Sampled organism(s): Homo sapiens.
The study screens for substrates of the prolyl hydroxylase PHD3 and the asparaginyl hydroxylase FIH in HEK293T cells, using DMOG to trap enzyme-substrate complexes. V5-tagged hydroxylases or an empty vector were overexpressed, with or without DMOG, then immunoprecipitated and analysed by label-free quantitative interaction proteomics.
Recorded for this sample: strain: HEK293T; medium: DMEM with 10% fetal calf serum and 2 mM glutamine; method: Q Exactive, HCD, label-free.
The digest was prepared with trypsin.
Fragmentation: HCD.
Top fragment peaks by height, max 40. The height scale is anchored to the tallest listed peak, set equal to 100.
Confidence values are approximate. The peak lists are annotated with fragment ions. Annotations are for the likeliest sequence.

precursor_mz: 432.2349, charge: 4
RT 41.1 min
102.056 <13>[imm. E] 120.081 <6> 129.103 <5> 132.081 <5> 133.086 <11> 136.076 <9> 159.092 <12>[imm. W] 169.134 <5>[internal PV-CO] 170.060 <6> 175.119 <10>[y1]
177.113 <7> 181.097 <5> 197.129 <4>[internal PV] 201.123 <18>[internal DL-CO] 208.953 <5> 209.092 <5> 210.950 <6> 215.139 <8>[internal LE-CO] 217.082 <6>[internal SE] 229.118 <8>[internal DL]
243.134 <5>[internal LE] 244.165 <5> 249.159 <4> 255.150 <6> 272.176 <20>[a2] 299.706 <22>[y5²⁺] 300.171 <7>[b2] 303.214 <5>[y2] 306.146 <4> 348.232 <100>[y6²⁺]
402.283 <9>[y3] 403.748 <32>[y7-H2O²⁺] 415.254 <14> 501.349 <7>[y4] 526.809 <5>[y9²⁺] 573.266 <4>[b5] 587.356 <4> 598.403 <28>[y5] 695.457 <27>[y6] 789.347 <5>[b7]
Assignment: WIGSETDLEPPVVKR
Match confidence: very high
Modified residues: none
Elemental formula: C78H124N20O24
Precursor mass error: +0.4 ppm
Share of listed intensity explained: 77%
Source protein: Protein phosphatase 1 regulatory subunit 12A (PPP1R12A, O14974)
Taxon: Homo sapiens
Measured neutral mass: 1724.910 Da
Residues whose order the peaks leave open: W1-I2, G3-E5, L8-E9